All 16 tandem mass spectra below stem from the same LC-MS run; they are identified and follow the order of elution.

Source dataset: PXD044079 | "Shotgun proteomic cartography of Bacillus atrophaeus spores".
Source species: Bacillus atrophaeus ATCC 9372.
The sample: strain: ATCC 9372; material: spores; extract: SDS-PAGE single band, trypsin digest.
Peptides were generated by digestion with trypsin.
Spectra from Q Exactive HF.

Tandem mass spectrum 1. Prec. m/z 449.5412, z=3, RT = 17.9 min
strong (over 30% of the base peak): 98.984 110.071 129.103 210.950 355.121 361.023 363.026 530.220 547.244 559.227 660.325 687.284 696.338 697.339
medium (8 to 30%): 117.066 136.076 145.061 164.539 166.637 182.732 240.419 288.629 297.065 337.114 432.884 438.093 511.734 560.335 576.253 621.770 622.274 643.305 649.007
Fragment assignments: 547.24 -> y4+, 660.33 -> y5+, 145.06 -> b2+, 559.23 -> b6+, 687.28 -> b7+, 530.22 -> y4-NH3+, 643.31 -> y5-NH3+, 511.73 -> y9-NH3++, 621.77 -> y11-NH3++, 117.07 -> a2+, 110.07 -> imm. H, 136.08 -> imm. Y, 622.27 -> y11-NH3++ iso1
Proposed sequence: SGYHGGQIEREN
Estimated confidence: 90%
Protein match: Stage V sporulation germinant protein (BATR1942_09975, A0ABM5LYZ0)
Organism: Bacillus atrophaeus

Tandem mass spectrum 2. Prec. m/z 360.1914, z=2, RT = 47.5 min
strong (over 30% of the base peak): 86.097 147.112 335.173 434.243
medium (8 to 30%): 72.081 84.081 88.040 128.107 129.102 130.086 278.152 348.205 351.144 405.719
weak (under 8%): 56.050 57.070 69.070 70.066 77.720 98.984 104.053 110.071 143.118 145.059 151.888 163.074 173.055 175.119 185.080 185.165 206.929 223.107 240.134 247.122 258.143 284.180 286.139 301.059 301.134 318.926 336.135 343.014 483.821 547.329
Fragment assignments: 147.11 -> y1+, 278.15 -> y2+, 335.17 -> y3+, 434.24 -> y4+, 547.33 -> y5+, 173.06 -> b2+, 286.14 -> b3+, 129.10 -> y1-H2O+, 130.09 -> y1-NH3+, 88.04 -> a1+, 145.06 -> a2+, 258.14 -> a3+, 72.08 -> imm. V, 84.08 -> imm. K-NH3, 86.10 -> imm. L/I, 104.05 -> imm. M
Proposed sequence: DGIVGMK
Estimated confidence: 99%
Protein match: Probable cytosol aminopeptidase (pepA, A0ABN3ZFQ5)
Organism: Bacillus atrophaeus

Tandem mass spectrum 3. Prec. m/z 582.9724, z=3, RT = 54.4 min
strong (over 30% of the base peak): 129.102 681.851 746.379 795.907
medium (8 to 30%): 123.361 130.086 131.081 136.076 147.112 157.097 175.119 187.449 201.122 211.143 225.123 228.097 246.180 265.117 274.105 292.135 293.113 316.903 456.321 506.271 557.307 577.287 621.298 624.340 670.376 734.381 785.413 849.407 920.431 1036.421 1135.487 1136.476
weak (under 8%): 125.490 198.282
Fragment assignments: 147.11 -> y1+, 246.18 -> y2+, 456.32 -> y4+, 624.34 -> y11++, 681.85 -> y12++, 746.38 -> y13++, 795.91 -> y14++, 157.10 -> b2+, 130.09 -> y1-NH3+, 129.10 -> a2+, 577.29 -> precursor-NH3+++, 211.14 -> internal PI, 136.08 -> imm. Y
Proposed sequence: GVVEDERGSAYQPIVK
Estimated confidence: 90%
Protein match: serine-type D-Ala-D-Ala carboxypeptidase (BATR1942_20790, A0ABN3ZKG2)
Organism: Bacillus atrophaeus

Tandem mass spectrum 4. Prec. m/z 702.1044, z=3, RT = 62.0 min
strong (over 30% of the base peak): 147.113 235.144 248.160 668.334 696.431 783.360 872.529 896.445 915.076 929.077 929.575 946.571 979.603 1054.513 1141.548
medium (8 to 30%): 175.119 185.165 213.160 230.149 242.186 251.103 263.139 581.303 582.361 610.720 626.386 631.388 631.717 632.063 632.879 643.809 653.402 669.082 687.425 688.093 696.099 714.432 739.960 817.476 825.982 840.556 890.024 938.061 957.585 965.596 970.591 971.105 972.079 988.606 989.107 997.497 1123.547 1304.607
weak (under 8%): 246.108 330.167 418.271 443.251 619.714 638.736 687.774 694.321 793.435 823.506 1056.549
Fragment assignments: 147.11 -> y1+, 248.16 -> y2+, 418.27 -> y4+, 840.56 -> y8+, 739.96 -> y14++, 825.98 -> y16++, 890.02 -> y17++, 946.57 -> y18++, 631.39 -> y18+++, 669.08 -> y19+++, 213.16 -> b2+, 626.39 -> b6+, 632.88 -> b12++, 872.53 -> b17++, 929.08 -> b18++, 979.60 -> b19++, 230.15 -> y2-H2O+, 653.40 -> y13-NH3++, 817.48 -> y16-NH3++, 938.06 -> y18-NH3++, 970.59 -> b19-H2O++, 185.17 -> a2+, 696.10 -> precursor-H2O+++, 696.43 -> precursor-NH3+++, 242.19 -> internal LK, 929.58 -> b18++ iso1
Proposed sequence: VLLKGDRPATGRPVLLGITK
Estimated confidence: 90%
Protein match: DNA-directed RNA polymerase subunit beta' (rpoC, A0ABM5M3F4)
Organism: Bacillus atrophaeus
Likely also present: VYSGTLDSGSYVR/2 at m/z 702.34, with 175.12 -> y1+, 263.14 -> b2+, 581.30 -> y5+, 668.33 -> y6+, 783.36 -> y7+, 896.45 -> y8+, 997.50 -> y9+, 1054.51 -> y10+, 1141.55 -> y11+, 1304.61 -> y12+

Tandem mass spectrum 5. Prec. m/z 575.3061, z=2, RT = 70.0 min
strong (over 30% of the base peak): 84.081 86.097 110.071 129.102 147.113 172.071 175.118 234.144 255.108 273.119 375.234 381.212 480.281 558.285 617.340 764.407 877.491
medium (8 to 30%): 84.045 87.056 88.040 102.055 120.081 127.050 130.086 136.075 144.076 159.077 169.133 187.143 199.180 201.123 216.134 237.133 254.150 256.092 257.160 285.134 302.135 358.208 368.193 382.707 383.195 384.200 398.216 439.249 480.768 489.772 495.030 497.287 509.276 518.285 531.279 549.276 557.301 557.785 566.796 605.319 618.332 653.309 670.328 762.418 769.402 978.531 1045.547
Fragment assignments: 147.11 -> y1+, 234.14 -> y2+, 381.21 -> y3+, 480.28 -> y4+, 617.34 -> y5+, 764.41 -> y6+, 382.71 -> y6++, 877.49 -> y7+, 439.25 -> y7++, 978.53 -> y8+, 489.77 -> y8++, 518.29 -> y9++, 172.07 -> b2+, 273.12 -> b3+, 670.33 -> b6+, 769.40 -> b7+, 129.10 -> y1-H2O+, 130.09 -> y1-NH3+, 216.13 -> y2-H2O+, 480.77 -> y8-H2O++, 509.28 -> y9-H2O++, 255.11 -> b3-H2O+, 256.09 -> b3-NH3+, 368.19 -> b4-H2O+, 653.31 -> b6-NH3+, 87.06 -> a1+, 144.08 -> a2+, 566.80 -> precursor-NH3++, 159.08 -> internal GT, 237.13 -> internal HV, 285.13 -> internal FH, 384.20 -> internal FHV, 398.22 -> internal LFH, 497.29 -> internal LFHV, 84.08 -> imm. K-NH3, 86.10 -> imm. L/I, 110.07 -> imm. H, 120.08 -> imm. F
Proposed sequence: NGTLFHVFSK
Estimated confidence: 99%
Protein match: L-aspartate/L-glutamate permease (BATR1942_15180, A0ABN3ZE36)
Organism: Bacillus atrophaeus

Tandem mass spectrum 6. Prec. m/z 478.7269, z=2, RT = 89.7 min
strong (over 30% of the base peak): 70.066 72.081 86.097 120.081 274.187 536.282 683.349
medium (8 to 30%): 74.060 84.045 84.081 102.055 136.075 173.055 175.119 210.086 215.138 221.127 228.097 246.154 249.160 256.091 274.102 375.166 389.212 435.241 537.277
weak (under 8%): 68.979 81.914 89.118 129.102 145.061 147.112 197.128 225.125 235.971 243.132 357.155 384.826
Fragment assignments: 175.12 -> y1+, 274.19 -> y2+, 389.21 -> y3+, 536.28 -> y4+, 683.35 -> y5+, 173.06 -> b2+, 274.10 -> b3+, 256.09 -> b3-H2O+, 145.06 -> a2+, 72.08 -> imm. V, 74.06 -> imm. T, 120.08 -> imm. F
Proposed sequence: DGTFFDVR
Estimated confidence: 99%
Protein match: Acireductone dioxygenase (mtnD, A0ABM5LVG8)
Organism: Bacillus atrophaeus

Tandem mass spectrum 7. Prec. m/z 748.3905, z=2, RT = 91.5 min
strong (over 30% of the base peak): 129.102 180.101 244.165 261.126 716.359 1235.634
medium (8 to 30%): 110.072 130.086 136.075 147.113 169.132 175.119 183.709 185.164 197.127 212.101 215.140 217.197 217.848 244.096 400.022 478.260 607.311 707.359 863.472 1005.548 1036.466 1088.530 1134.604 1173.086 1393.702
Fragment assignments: 147.11 -> y1+, 244.17 -> y2+, 478.26 -> y4+, 607.31 -> y5+, 1005.55 -> y9+, 1134.60 -> y10+, 1235.63 -> y11+, 261.13 -> b2+, 129.10 -> y1-H2O+, 130.09 -> y1-NH3+, 197.13 -> b2-CH4SO+, 136.08 -> imm. Y
Proposed sequence: LM(ox)TETLALEYAPK
Estimated confidence: 99%
Protein match: Glucose-1-dehydrogenase (BATR1942_20675, A0ABM5M4J9)
Organism: Bacillus atrophaeus

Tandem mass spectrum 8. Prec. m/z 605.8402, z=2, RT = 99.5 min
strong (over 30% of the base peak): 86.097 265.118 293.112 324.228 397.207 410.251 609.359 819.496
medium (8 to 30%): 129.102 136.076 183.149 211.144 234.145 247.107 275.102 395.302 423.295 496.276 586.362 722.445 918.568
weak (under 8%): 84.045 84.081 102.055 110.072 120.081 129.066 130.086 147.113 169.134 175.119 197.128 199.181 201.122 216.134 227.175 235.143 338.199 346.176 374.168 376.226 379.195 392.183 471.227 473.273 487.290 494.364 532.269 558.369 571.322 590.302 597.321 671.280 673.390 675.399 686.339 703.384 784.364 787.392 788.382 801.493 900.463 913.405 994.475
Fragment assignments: 147.11 -> y1+, 234.15 -> y2+, 397.21 -> y3+, 496.28 -> y4+, 609.36 -> y5+, 722.45 -> y6+, 819.50 -> y7+, 410.25 -> y7++, 918.57 -> y8+, 293.11 -> b2+, 392.18 -> b3+, 129.10 -> y1-H2O+, 130.09 -> y1-NH3+, 216.13 -> y2-H2O+, 379.20 -> y3-H2O+, 801.49 -> y7-H2O+, 275.10 -> b2-H2O+, 374.17 -> b3-H2O+, 471.23 -> b4-H2O+, 102.06 -> a1+, 265.12 -> a2+, 597.32 -> precursor-NH3++, 169.13 -> internal VP-CO, 183.15 -> internal PL-CO, 197.13 -> internal VP, 199.18 -> internal LL-CO, 211.14 -> internal PL, 227.18 -> internal LL, 324.23 -> internal PLL, 423.30 -> internal VPLL, 473.27 -> internal YVPL, 586.36 -> internal PLLVY, 673.39 -> internal PLLVYS, 84.05 -> imm. E-H2O, 84.08 -> imm. K-NH3, 86.10 -> imm. L/I, 136.08 -> imm. Y
Proposed sequence: EYVPLLVYSK
Estimated confidence: 99%
Protein match: Phosphopentomutase (deoB, A0ABN3ZCT4)
Organism: Bacillus atrophaeus

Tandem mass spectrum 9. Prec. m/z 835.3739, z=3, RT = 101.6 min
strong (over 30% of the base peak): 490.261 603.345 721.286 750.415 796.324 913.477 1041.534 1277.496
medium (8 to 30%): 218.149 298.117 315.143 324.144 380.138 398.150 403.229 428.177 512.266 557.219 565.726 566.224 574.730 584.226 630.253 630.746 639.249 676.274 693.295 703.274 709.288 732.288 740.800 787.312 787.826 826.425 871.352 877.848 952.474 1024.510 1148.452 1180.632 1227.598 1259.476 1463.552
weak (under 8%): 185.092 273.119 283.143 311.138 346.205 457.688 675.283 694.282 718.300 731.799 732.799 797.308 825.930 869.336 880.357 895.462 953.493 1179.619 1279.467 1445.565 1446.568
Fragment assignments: 218.15 -> y2+, 346.21 -> y3+, 403.23 -> y4+, 490.26 -> y5+, 603.35 -> y6+, 750.42 -> y7+, 913.48 -> y8+, 1041.53 -> y9+, 1227.60 -> y10+, 398.15 -> b3+, 584.23 -> b4+, 721.29 -> b5+, 1148.45 -> b9+, 574.73 -> b9++, 1277.50 -> b10+, 639.25 -> b10++, 1463.55 -> b11+, 732.29 -> b11++, 796.32 -> b12++, 877.85 -> b13++, 895.46 -> y8-H2O+, 1024.51 -> y9-NH3+, 512.27 -> y9-H2O++, 380.14 -> b3-H2O+, 566.22 -> b4-H2O+, 703.27 -> b5-H2O+, 457.69 -> b7-H2O++, 565.73 -> b9-H2O++, 1259.48 -> b10-H2O+, 630.25 -> b10-H2O++, 630.75 -> b10-NH3++, 1445.57 -> b11-H2O+, 1446.57 -> b11-NH3+, 787.31 -> b12-H2O++, 869.34 -> b13-NH3++, 693.30 -> a5+, 273.12 -> internal SGQ, 283.14 -> internal YF-CO, 311.14 -> internal YF, 315.14 -> internal WQ, 324.14 -> internal HW, 428.18 -> internal PNTD, 557.22 -> internal PNTDE
Proposed sequence: EMHWHPNTDEWQYFISGQAK
Estimated confidence: 99%
Protein match: Oxalate decarboxylase (BATR1942_14555, A0ABN3ZFJ5)
Organism: Bacillus atrophaeus

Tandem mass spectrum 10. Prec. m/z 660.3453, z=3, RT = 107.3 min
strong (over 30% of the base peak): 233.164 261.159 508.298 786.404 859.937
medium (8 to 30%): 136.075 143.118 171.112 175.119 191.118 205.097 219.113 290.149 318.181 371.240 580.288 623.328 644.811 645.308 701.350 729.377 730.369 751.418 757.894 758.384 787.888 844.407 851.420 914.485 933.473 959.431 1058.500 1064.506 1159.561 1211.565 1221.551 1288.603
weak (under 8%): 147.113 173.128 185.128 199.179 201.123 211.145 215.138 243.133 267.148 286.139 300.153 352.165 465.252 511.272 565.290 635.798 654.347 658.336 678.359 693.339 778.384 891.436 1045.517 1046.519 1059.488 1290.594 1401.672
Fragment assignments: 175.12 -> y1+, 371.24 -> y3+, 508.30 -> y4+, 623.33 -> y5+, 751.42 -> y6+, 914.49 -> y7+, 1045.52 -> y8+, 1159.56 -> y9+, 580.29 -> y9++, 1288.60 -> y10+, 644.81 -> y10++, 701.35 -> y11++, 757.89 -> y12++, 786.40 -> y13++, 859.94 -> y14++, 933.47 -> y15++, 261.16 -> b2+, 465.25 -> b4+, 635.80 -> y10-H2O++, 851.42 -> y14-NH3++, 1211.57 -> b10-NH3+, 844.41 -> b14-H2O++, 233.16 -> a2+, 654.35 -> precursor-H2O+++, 143.12 -> internal GL-CO, 171.11 -> internal GL, 205.10 -> internal FG, 215.14 -> internal IE-CO, 243.13 -> internal IE, 318.18 -> internal FGL, 352.17 -> internal FFG, 136.08 -> imm. Y, 645.31 -> y10++ iso1, 1046.52 -> y8+ iso1
Proposed sequence: LFFGLIENMYKDHPVR
Estimated confidence: 99%
Protein match: Processing protease (BATR1942_06235, A0ABM5LWW2)
Organism: Bacillus atrophaeus

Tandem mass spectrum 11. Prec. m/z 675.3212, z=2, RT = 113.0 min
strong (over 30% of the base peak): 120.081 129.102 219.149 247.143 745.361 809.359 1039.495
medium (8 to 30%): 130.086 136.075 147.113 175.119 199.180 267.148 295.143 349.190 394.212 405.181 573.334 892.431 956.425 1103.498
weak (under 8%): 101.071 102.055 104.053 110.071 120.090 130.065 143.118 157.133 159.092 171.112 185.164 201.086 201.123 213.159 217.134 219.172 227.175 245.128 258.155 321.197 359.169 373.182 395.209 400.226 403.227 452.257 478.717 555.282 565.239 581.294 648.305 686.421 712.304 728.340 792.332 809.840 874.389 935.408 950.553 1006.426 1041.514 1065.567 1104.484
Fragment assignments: 175.12 -> y1+, 565.24 -> y4+, 712.30 -> y5+, 809.36 -> y6+, 405.18 -> y6++, 956.43 -> y7+, 478.72 -> y7++, 1103.50 -> y8+, 247.14 -> b2+, 394.21 -> b3+, 258.16 -> y2-CH4SO+, 648.31 -> y5-CH4SO+, 745.36 -> y6-CH4SO+, 792.33 -> y6-NH3+, 373.18 -> y6-CH4SO++, 892.43 -> y7-CH4SO+, 1039.50 -> y8-CH4SO+, 219.15 -> a2+, 217.13 -> internal FP-CO, 245.13 -> internal FP, 267.15 -> internal FF-CO, 295.14 -> internal FF, 359.17 -> internal PFN, 102.06 -> imm. E, 104.05 -> imm. M, 120.08 -> imm. F
Proposed sequence: FVFFPFNEM(ox)R
Estimated confidence: 99%
Protein match: Signal peptidase I (BATR1942_04970, A0ABM5LVM0)
Organism: Bacillus atrophaeus

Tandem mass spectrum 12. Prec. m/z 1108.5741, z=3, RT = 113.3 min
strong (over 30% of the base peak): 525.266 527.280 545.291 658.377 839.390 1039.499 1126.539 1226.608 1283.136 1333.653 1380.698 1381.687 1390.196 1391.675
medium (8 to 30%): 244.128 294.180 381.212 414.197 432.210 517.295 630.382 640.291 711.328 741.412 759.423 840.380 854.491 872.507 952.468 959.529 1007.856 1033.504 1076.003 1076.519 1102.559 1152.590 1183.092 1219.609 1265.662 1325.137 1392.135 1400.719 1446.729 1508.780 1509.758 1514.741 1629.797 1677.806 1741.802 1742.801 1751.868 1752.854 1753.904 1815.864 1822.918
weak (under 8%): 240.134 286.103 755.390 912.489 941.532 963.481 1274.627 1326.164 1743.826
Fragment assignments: 294.18 -> y2+, 381.21 -> y3+, 525.27 -> y5+, 640.29 -> y6+, 711.33 -> y7+, 839.39 -> y8+, 952.47 -> y9+, 1039.50 -> y10+, 1152.59 -> y11+, 1265.66 -> y12+, 1380.70 -> y13+, 1508.78 -> y14+, 1751.87 -> y16+, 1822.92 -> y17+, 1033.50 -> y19++, 1126.54 -> y21++, 1183.09 -> y22++, 1226.61 -> y23++, 1283.14 -> y24++, 1333.65 -> y25++, 1390.20 -> y26++, 1446.73 -> y27++, 432.21 -> b4+, 545.29 -> b5+, 658.38 -> b6+, 759.42 -> b7+, 872.51 -> b8+, 959.53 -> b9+, 1274.63 -> y24-NH3++, 1325.14 -> y25-NH3++, 1381.69 -> y26-NH3++, 286.10 -> b3-H2O+, 414.20 -> b4-H2O+, 527.28 -> b5-H2O+, 741.41 -> b7-H2O+, 854.49 -> b8-H2O+, 941.53 -> b9-H2O+, 517.30 -> a5+, 630.38 -> a6+, 1102.56 -> precursor-H2O+++, 244.13 -> internal DK
Proposed sequence: STDKLITLSIGENEAGWKDLLSIQADGSSFK
Estimated confidence: 99%
Protein match: Acyl-coenzyme A synthetase (BATR1942_12515, A0ABM5LZX6)
Organism: Bacillus atrophaeus

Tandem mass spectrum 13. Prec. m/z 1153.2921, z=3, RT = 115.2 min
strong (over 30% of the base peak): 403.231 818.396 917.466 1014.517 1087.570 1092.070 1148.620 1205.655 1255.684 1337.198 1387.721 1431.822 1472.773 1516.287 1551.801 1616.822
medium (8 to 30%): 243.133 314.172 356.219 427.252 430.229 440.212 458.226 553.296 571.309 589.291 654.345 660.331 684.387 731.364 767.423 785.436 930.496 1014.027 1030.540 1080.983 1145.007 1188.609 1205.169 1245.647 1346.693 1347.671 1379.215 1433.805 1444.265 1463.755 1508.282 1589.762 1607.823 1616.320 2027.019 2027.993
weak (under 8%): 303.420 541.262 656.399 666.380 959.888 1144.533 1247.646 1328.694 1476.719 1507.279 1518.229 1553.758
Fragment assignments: 403.23 -> y3+, 589.29 -> y5+, 660.33 -> y6+, 731.36 -> y7+, 818.40 -> y8+, 917.47 -> y9+, 1030.54 -> y10+, 1087.57 -> y11+, 1188.61 -> y12+, 1245.65 -> y13+, 1346.69 -> y14+, 1589.76 -> y16+, 2027.02 -> y21+, 1014.03 -> y21++, 1092.07 -> y22++, 1148.62 -> y23++, 1205.17 -> y24++, 1255.68 -> y25++, 1337.20 -> y26++, 1387.72 -> y27++, 1444.27 -> y28++, 1472.77 -> y29++, 1516.29 -> y30++, 1551.80 -> y31++, 1616.32 -> y32++, 356.22 -> b3+, 427.25 -> b4+, 571.31 -> b6+, 684.39 -> b7+, 785.44 -> b8+, 1431.82 -> b13+, 1328.69 -> y14-H2O+, 1379.22 -> y27-NH3++, 1463.76 -> y29-H2O++, 1507.28 -> y30-H2O++, 1607.82 -> y32-NH3++, 553.30 -> b6-H2O+, 666.38 -> b7-H2O+, 767.42 -> b8-H2O+, 930.50 -> b9-H2O+, 1205.66 -> b24-H2O++, 656.40 -> a7+, 243.13 -> internal LE, 314.17 -> internal LEA, 1616.82 -> y32++ iso1
Proposed sequence: ILEASGLTYTIIRPGGLLNETGTGLVSAAADVER
Estimated confidence: 99%
Protein match: Epimerase (BATR1942_02740, A0ABM5LUL8)
Organism: Bacillus atrophaeus

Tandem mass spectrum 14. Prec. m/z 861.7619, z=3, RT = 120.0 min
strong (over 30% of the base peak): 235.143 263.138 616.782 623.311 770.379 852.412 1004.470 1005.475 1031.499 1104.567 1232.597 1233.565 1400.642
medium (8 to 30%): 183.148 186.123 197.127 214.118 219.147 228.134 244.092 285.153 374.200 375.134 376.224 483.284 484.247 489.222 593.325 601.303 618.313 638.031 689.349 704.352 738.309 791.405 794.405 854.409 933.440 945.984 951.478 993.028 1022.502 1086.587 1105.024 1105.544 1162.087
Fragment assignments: 623.31 -> y6+, 770.38 -> y7+, 933.44 -> y8+, 1004.47 -> y9+, 1232.60 -> y11+, 616.78 -> y11++, 1400.64 -> y13+, 601.30 -> b6+, 1105.02 -> y21-H2O++, 1105.54 -> y21-NH3++, 854.41 -> b9-NH3+, 244.09 -> internal DAG, 375.13 -> internal DAGM, 1005.48 -> y9+ iso1
Proposed sequence: IDAGMIGVNVNVPAPMAYFSFAGNK
Estimated confidence: 90%
Protein match: Malonate-semialdehyde dehydrogenase (iolA, A0ABN3Z6U2)
Organism: Bacillus atrophaeus

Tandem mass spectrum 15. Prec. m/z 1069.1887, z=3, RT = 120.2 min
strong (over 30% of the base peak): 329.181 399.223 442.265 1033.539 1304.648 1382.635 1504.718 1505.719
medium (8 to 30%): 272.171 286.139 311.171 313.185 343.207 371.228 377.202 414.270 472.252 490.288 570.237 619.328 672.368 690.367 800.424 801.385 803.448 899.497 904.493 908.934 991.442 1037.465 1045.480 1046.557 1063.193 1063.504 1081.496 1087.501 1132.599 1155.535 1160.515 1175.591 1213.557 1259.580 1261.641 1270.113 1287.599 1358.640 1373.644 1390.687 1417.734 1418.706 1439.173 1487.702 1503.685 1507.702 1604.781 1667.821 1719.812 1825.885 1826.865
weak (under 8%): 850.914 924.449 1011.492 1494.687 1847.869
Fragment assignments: 377.20 -> y3+, 490.29 -> y4+, 619.33 -> y5+, 690.37 -> y6+, 803.45 -> y7+, 904.49 -> y8+, 1033.54 -> y9+, 1132.60 -> y10+, 1261.64 -> y11+, 1390.69 -> y12+, 1505.72 -> y13+, 1604.78 -> y14+, 1719.81 -> y15+, 1847.87 -> y16+, 924.45 -> y16++, 1155.54 -> y20++, 1382.64 -> y24++, 1439.17 -> y25++, 1503.69 -> y26++, 329.18 -> b3+, 442.27 -> b4+, 1011.49 -> b9+, 1287.60 -> b11+, 1358.64 -> b12+, 801.39 -> b14++, 850.91 -> b15++, 1037.47 -> b18++, 1373.64 -> y12-NH3+, 1487.70 -> y13-H2O+, 1494.69 -> y26-H2O++, 311.17 -> b3-H2O+, 414.27 -> a4+, 1063.19 -> precursor-H2O+++, 1063.50 -> precursor-NH3+++, 371.23 -> internal KEL, 570.24 -> internal PELDD
Proposed sequence: AKELPELDDEFAKDVDEEVETLAELTEK
Estimated confidence: 99%
Protein match: Trigger factor (tig, A0ABM5LZT8)
Organism: Bacillus atrophaeus

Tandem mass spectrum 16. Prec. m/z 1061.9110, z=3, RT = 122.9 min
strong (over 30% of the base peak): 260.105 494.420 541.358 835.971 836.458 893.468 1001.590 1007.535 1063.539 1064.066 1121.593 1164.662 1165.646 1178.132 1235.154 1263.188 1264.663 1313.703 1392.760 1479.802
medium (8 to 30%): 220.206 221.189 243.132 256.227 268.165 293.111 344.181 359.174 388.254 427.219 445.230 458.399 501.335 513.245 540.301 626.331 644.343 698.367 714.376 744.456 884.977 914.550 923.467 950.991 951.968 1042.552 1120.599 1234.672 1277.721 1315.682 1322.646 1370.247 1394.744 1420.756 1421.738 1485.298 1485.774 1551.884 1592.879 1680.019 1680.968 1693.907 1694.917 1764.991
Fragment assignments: 541.36 -> y4+, 835.97 -> y15++, 893.47 -> y16++, 950.99 -> y17++, 1007.54 -> y18++, 1064.07 -> y19++, 1178.13 -> y21++, 1234.67 -> y22++, 1263.19 -> y23++, 1313.70 -> y24++, 1370.25 -> y25++, 1420.76 -> y26++, 1485.30 -> y27++, 344.18 -> b3+, 445.23 -> b4+, 1551.88 -> y14-H2O+, 884.98 -> y16-NH3++, 427.22 -> b4-H2O+, 540.30 -> b5-H2O+, 698.37 -> b7-H2O+, 1693.91 -> b16-H2O+, 243.13 -> internal LE, 1694.92 -> b16-H2O+ iso1
Proposed sequence: TLETLTGIDLIIDDTPEAVILSGFDPIRR
Estimated confidence: 99%
Protein match: Ribonuclease Y (rny, A0ABN3Z8I5)
Organism: Bacillus atrophaeus